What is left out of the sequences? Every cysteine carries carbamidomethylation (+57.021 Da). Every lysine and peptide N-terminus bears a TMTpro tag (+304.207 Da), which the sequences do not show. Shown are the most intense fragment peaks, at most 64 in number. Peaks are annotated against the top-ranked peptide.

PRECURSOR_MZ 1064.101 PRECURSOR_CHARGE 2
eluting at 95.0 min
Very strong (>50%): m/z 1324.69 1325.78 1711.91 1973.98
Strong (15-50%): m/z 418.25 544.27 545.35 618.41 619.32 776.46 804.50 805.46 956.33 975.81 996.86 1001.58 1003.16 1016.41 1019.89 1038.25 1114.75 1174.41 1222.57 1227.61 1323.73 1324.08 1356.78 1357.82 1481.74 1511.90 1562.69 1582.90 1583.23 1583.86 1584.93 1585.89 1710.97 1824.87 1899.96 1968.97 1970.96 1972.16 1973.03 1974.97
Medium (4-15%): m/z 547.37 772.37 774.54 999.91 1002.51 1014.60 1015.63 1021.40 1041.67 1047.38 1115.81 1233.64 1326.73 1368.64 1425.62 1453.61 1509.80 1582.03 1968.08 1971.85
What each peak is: 544.27 [y(5)]; 772.37 [y(7) +ID]; 1014.60 [y(9) +LE]; 1323.73 [y(12) +PVL]; 1509.80 [y(14) +GE]; 418.25 [b(1) +L]; 547.37 [b(2) +E]; 618.41 [b(3) +A]; 804.50 [b(5) +GE]; 1824.87 [b(14)]; 776.46 [a(5)]
Top hit: LEAGEPVLLEIDLQGAR
Reliability: 90%
Formula: C88[13C]7H160N22[15N]2O30
Explained intensity: 14%
Backbone bonds with an ion: 8 of 16
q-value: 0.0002
Species: Streptomyces formicae
Residues whose order the peaks leave open: G4-E5, P6-L8, L9-E10, I11-D12, L13-Q14, G15-R17

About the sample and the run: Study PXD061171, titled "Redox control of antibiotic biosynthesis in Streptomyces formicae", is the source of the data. Sample origin: Streptomyces formicae. The peptides come from proteins digested with trypsin. Setup: Orbitrap Eclipse, CID. Fragment m/z values are accurate only to about 0.5.